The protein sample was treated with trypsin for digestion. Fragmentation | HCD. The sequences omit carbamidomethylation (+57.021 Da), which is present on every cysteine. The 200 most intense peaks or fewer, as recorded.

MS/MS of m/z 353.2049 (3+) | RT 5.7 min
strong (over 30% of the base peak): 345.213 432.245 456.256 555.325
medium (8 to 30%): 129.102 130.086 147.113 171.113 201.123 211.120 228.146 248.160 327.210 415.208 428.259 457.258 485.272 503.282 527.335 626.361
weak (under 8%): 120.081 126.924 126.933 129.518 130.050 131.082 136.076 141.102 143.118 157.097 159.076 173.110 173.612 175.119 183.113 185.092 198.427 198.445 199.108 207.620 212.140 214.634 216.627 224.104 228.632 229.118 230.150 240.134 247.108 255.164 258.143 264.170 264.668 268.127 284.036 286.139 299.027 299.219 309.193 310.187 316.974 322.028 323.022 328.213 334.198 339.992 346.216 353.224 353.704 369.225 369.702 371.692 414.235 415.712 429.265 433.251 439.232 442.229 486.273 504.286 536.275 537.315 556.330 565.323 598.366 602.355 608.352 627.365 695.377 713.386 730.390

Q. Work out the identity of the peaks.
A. [(129.102, "y1-H2O"), (130.086, "y1-NH3"), (131.082, "int(AS-CO)"), (143.118, "int(VA-CO)"), (147.113, "y1"), (157.097, "int(SP-CO)"), (159.076, "int(AS)"), (171.113, "int(VA)"), (173.110, "y3++"), (173.612, "y3++ M+1"), (185.092, "int(SP)"), (199.108, "int(PT)"), (201.123, "int(VE-CO)"), (207.620, "y4-H2O++"), (211.120, "b2-NH3"), (216.627, "y4++"), (228.146, "b2"), (228.632, "b4++"), (229.118, "int(VE)"), (230.150, "y2-H2O"), (240.134, "int(VAS-H2O)"), (248.160, "y2"), (258.143, "int(VAS)"), (268.127, "int(SPT-H2O)"), (286.139, "int(SPT)"), (299.219, "a3"), (310.187, "b3-NH3"), (327.210, "b3"), (328.213, "b3 M+1"), (345.213, "y3"), (346.216, "y3 M+1"), (414.235, "y4-H2O"), (428.259, "a4"), (429.265, "a4 M+1"), (432.245, "y4"), (433.251, "y4 M+1"), (439.232, "b4-NH3"), (456.256, "b4"), (457.258, "b4 M+1"), (485.272, "y5-H2O"), (486.273, "y5-H2O M+1"), (503.282, "y5"), (504.286, "y5 M+1"), (537.315, "b5-H2O"), (555.325, "b5"), (556.330, "b5 M+1"), (598.366, "a6"), (602.355, "y6"), (608.352, "b6-H2O"), (626.361, "b6"), (627.365, "b6 M+1"), (695.377, "b7-H2O")]

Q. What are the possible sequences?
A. ARVEVASPTK
Certainty: firm, 99%

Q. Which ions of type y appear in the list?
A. y1, y2, y3, y4, y5 and y6.